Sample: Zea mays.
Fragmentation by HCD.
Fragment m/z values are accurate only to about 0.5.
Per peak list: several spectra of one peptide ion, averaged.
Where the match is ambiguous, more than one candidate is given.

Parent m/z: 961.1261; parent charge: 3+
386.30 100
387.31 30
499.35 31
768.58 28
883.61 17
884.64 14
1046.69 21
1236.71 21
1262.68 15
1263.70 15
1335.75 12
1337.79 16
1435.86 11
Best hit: GHN[+0.9840]FTLNASFDEITASEYDGLVIPGGR
Confidence in the match: speculative
Next best: GHNFTLN[+0.9840]ASFDEITASEYDGLVIPGGR [speculative]
The fragments leave the site open.
Assigned peaks under the best match: 386.30 (y4) | 499.35 (y5) | 768.58 (y8) | 883.61 (y9) | 1046.69 (y10) | 1262.68 (y12) | 387.31 (y4 isotope)